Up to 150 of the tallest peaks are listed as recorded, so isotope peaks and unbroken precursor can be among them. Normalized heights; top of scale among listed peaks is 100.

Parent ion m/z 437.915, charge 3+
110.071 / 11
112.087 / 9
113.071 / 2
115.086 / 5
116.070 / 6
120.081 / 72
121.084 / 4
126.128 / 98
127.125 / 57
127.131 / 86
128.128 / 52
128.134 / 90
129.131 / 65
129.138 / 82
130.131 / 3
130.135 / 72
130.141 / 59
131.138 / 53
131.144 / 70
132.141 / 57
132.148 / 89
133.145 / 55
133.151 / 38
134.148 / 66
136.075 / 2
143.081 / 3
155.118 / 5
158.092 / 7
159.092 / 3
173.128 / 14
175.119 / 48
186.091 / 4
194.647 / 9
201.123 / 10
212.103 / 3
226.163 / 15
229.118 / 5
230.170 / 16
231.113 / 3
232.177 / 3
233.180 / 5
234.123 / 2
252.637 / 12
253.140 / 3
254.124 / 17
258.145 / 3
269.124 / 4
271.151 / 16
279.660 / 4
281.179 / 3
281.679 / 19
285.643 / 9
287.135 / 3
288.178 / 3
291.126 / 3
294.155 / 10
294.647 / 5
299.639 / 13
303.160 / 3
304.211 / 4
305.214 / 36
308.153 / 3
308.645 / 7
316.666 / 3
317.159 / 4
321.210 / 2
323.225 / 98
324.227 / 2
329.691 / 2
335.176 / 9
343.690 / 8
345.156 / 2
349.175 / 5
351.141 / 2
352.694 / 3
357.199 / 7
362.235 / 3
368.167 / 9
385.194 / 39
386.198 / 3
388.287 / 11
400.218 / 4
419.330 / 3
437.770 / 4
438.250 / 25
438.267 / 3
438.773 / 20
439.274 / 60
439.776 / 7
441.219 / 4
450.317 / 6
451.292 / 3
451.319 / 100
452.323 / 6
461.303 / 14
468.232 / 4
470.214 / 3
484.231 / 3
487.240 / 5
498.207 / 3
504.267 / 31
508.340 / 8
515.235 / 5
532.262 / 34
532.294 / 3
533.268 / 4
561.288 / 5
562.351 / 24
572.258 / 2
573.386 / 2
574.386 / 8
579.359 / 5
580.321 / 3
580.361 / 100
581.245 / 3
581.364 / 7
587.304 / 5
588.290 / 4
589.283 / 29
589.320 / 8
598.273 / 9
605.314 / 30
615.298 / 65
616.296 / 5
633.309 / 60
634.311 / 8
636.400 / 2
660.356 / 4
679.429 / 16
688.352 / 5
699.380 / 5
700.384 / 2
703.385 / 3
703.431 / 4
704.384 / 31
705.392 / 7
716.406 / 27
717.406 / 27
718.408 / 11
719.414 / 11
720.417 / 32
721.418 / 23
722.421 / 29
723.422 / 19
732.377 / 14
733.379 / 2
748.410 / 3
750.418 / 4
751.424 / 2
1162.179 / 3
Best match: NRNFTVEK(+304.21)
Match probability: 0.99
PTMs: a TMTpro tag on K8; Protein match: Vinculin (VCL, P18206); Neutral mass: 1310.723 Da; Order not shown by the fragments: N1-R2
Peak labels: 112.09 [immonium R-NH3], 120.08 [immonium F], 121.08 [immonium F iso1], 126.13 [tag reporter], 127.13 [tag reporter], 127.13 [tag reporter], 128.13 [tag reporter], 128.13 [tag reporter], 129.13 [tag reporter], 129.14 [tag reporter], 130.13 [tag reporter], 130.14 [tag reporter], 130.14 [tag reporter], 131.14 [tag reporter], 131.14 [tag reporter], 132.14 [tag reporter], 132.15 [tag reporter], 133.15 [tag reporter], 133.15 [tag reporter], 134.15 [tag reporter], 173.13 [internal-TV-CO], 201.12 [internal-TV], 226.16 [y1^2], 229.12 [internal-VE], 254.12 [b2-NH3], 271.15 [b2], 281.68 [y2-H2O^2], 305.21 [tag ion], 308.15 [b5-H2O^2], 308.65 [b5-NH3^2], 317.16 [b5^2], 357.20 [a3], 368.17 [b3-NH3], 385.19 [b3], 386.20 [b3 iso1], 451.32 [y1], 452.32 [y1 iso1], 504.27 [a4], 515.24 [b4-NH3], 532.26 [b4], 533.27 [b4 iso1], 562.35 [y2-H2O], 580.36 [y2], 581.36 [y2 iso1], 605.31 [a5], 615.30 [b5-H2O], 616.30 [b5-H2O iso1], 633.31 [b5], 634.31 [b5 iso1], 679.43 [y3], 704.38 [a6], 705.39 [a6 iso1], 732.38 [b6], 733.38 [b6 iso1]

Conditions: The sample material stems from Homo sapiens. The protein sample was treated with trypsin for digestion. Run on Orbitrap Exploris 480, fragmented with HCD.